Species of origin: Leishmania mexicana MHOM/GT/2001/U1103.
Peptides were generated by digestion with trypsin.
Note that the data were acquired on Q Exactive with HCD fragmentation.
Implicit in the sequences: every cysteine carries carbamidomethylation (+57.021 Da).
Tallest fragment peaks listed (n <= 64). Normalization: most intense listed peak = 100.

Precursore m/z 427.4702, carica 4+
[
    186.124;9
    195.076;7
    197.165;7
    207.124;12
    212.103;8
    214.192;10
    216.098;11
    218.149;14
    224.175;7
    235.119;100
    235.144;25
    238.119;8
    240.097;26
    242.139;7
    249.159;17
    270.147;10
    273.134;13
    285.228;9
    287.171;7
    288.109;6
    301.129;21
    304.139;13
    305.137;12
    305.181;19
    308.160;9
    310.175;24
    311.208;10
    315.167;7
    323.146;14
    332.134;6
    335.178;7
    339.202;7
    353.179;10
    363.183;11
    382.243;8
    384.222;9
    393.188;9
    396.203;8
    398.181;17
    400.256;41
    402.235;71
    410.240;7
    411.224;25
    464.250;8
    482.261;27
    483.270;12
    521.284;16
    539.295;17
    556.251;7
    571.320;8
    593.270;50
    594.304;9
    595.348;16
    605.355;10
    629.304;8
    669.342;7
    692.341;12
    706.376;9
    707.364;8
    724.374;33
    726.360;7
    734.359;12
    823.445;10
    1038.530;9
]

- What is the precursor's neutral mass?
  1705.852 Da, i.e. (m/z − 1.00728) × 4.

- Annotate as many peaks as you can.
    218.15 y2+ +AK
  305.18 y3+ +S
  402.24 y4+ +P
  539.30 y5+ +H
  270.15 y5++
  724.37 y7+ +GQ
  823.45 y8+ +V
  1038.53 y10+ +TN
  726.36 y13++ +HYI
  393.19 b4+
  556.25 b5+ +Y
  669.34 b6+ +I
  335.18 b6++
  287.17 y3-H2O+
  384.22 y4-H2O+
  521.28 y5-H2O+
  238.12 b3-H2O+
  315.17 internal TNV
  323.15 internal GQH
  398.18 internal PHY

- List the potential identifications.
  ASPHYITNVGQHPSAK
Chance of being right: 99%

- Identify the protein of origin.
  Amidase domain-containing protein (LMXM_16_1360, E9AQU7), residues 262 to 277.

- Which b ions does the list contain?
  b4, b5 and b6.

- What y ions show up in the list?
  y2, y3, y4, y5, y7, y8, y10 and y13.